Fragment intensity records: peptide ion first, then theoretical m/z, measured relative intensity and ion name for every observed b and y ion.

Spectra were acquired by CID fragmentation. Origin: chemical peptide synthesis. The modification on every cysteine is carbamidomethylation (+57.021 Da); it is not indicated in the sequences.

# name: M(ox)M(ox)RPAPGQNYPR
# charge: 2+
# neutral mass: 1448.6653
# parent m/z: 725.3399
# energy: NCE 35
mass/charge	Height	label
272.172	6	y2
295.078	5	b2
387.175	17	b7++
416.209	3	y7++
435.235	9	y3
451.179	13	b3
451.205	13	b8++
500.254	2	y9++
548.232	1	b4
549.278	3	y4
578.305	9	y10++
589.758	4	b10++
619.269	7	b5
651.822	19	y11++
677.337	16	y5
716.322	100	b6
734.358	1	y6
773.343	2	b7
831.411	19	y7
901.402	5	b8
902.448	1	y8
999.501	60	y9
1015.445	4	b9
1155.602	1	y10
1178.508	14	b10
1275.561	2	b11
1302.637	1	y11

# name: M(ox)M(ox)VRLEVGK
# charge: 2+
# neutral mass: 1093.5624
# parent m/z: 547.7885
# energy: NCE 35
mass/charge	Height	label
204.134	33	y2
273.168	6	y5++
275.627	3	b4++
295.078	6	b2
303.203	85	y3
332.169	29	b5++
351.219	2	y6++
394.146	5	b3
396.691	8	b6++
432.245	12	y4
446.225	11	b7++
474.736	26	b8++
550.248	1	b4
663.332	12	b5
701.430	16	y6
792.374	100	b6
800.499	18	y7
891.443	68	b7
947.534	10	y8
948.464	43	b8

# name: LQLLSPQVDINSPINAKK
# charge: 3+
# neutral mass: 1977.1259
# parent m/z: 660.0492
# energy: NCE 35
mass/charge	Height	label
242.150	12	b2
275.208	1	y2
287.190	1	y5++
335.716	5	y6++
346.245	1	y3
355.234	9	b3
436.253	1	y8++
460.288	1	y4
468.318	5	b4
492.795	2	y9++
550.309	2	y10++
555.350	3	b5
573.372	4	y5
670.425	7	y6
712.399	11	y13++
755.915	24	y14++
780.461	2	b7
812.457	39	y15++
868.999	100	y16++
871.500	4	y8
879.530	1	b8
916.517	2	b17++
994.557	1	b9
1099.611	1	y10
1107.641	1	b10
1221.684	1	b11

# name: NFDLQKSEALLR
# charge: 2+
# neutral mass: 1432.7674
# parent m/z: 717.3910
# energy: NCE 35
mass/charge	Height	label
262.119	16	b2
288.203	4	y2
373.695	1	b6++
377.146	30	b3
401.287	7	y3
408.751	2	y7++
417.211	1	b7++
472.324	25	y4
481.733	1	b8++
490.230	14	b4
529.322	22	y9++
573.793	2	b10++
586.835	44	y10++
601.367	22	y5
618.288	12	b5
630.335	1	b11++
660.370	28	y11++
688.399	100	y6
746.383	3	b6
816.494	81	y7
833.415	5	b7
944.552	57	y8
962.458	9	b8
1033.495	4	b9
1057.636	28	y9
1146.579	4	b10
1172.663	24	y10
1259.663	7	b11
1319.732	1	y11

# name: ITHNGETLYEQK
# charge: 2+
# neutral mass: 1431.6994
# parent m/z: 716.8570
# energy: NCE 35
mass/charge	Height	label
215.139	1	b2
275.171	4	y2
326.656	1	b6++
352.198	4	b3
391.208	1	y6++
404.214	3	y3
433.722	1	b8++
455.729	1	y7++
466.241	5	b4
515.254	1	b9++
523.262	2	b5
541.262	1	y9++
567.277	11	y4
579.775	1	b10++
609.791	100	y10++
643.804	14	b11++
652.305	6	b6
660.315	16	y11++
680.361	6	y5
753.353	3	b7
781.409	9	y6
866.437	7	b8
910.452	3	y7
967.473	23	y8
1029.500	7	b9
1081.516	29	y9
1158.543	14	b10
1218.575	4	y10
1286.601	6	b11
1319.623	1	y11

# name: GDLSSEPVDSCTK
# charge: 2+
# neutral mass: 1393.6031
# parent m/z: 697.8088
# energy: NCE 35
mass/charge	Height	label
248.160	1	y2
286.140	3	b3
355.163	2	y6++
373.172	5	b4
403.689	1	y7++
408.191	2	y3
460.204	3	b5
468.211	1	y8++
495.223	8	y4
511.727	1	y9++
555.243	4	y10++
589.246	30	b6
610.250	9	y5
611.785	9	y11++
669.298	1	y12++
686.299	1	b7
709.319	1	y6
785.368	5	b8
806.371	100	y7
900.395	5	b9
935.414	17	y8
987.427	2	b10
1022.446	19	y9
1109.478	12	y10
1147.457	1	b11
1222.562	1	y11
1248.505	2	b12

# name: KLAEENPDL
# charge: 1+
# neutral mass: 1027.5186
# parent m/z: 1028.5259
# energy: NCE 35
mass/charge	Height	label
313.223	1	b3
344.182	11	y3
442.266	9	b4
458.225	5	y4
571.309	36	b5
587.267	2	y5
685.352	80	b6
716.310	4	y6
782.404	15	b7
787.347	14	y7
897.431	100	b8
900.431	8	y8

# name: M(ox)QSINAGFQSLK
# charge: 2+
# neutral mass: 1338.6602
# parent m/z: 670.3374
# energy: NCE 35
mass/charge	Height	label
260.197	4	y2
276.101	22	b2
340.192	1	y6++
347.229	14	y3
363.133	9	b3
475.287	16	y4
476.217	9	b4
489.274	2	y9++
590.260	12	b5
596.820	1	y11++
622.356	11	y5
661.297	100	b6
679.377	36	y6
718.319	4	b7
750.414	28	y7
864.457	72	y8
865.387	33	b8
977.541	31	y9
993.446	5	b9
1064.573	61	y10
1080.478	5	b10
1192.632	3	y11
1193.562	8	b11

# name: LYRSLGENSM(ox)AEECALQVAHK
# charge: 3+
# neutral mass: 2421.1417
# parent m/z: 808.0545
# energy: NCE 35
mass/charge	Height	label
227.642	1	y4++
260.648	2	b4++
277.155	4	b2
284.172	15	y2
317.190	2	b5++
348.214	7	y6++
355.209	50	y3
410.222	1	b7++
433.256	15	b3
454.277	49	y4
463.747	25	y8++
467.243	12	b8++
520.288	19	b4
528.269	19	y9++
582.336	46	y5
584.277	24	b10++
592.790	14	y10++
619.795	30	b11++
628.309	27	y11++
633.372	31	b5
684.317	21	b12++
690.393	20	b6
695.420	85	y6
701.826	22	y12++
745.342	30	y13++
748.838	26	b13++
766.457	80	y7
802.364	8	y14++
819.436	32	b7
828.853	11	b14++
864.372	33	b15++
866.885	3	y15++
895.396	30	y16++
920.914	19	b16++
926.488	88	y8
933.479	43	b8
951.938	11	y17++
984.943	22	b17++
995.454	12	y18++
1020.511	33	b9
1034.477	47	b18++
1055.530	100	y9
1069.996	16	b19++
1155.036	2	y20++
1167.546	41	b10
1184.573	54	y10
1238.583	27	b11
1255.610	36	y11
1367.626	18	b12
1402.645	5	y12
1489.677	2	y13
1496.669	13	b13
1656.699	2	b14
1840.820	2	b16

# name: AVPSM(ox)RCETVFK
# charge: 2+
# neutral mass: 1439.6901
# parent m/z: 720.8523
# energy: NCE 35
mass/charge	Height	label
268.166	1	b3
294.181	10	y2
355.198	1	b4
392.189	1	y6++
393.250	2	y3
470.239	1	y7++
474.207	1	b8++
494.297	8	y4
502.233	1	b5
524.731	3	b9++
543.757	1	y8++
574.265	3	b10++
587.273	1	y9++
623.340	1	y5
635.800	100	y10++
647.800	2	b11++
658.334	2	b6
685.334	3	y11++
783.371	1	y6
818.365	1	b7
939.472	1	y7
947.407	6	b8
1048.455	3	b9
1086.507	1	y8
1147.523	12	b10
1173.539	1	y9
1270.592	7	y10
1294.592	8	b11

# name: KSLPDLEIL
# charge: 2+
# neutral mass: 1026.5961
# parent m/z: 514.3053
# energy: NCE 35
mass/charge	Height	label
216.134	1	b2
245.186	17	y2
271.153	1	b5++
329.218	18	b3
374.229	6	y3
392.216	6	b7++
426.271	3	b4
448.758	62	b8++
487.313	1	y4
541.298	2	b5
602.340	1	y5
654.382	14	b6
699.392	28	y6
783.425	75	b7
812.476	2	y7
896.509	100	b8
899.508	1	y8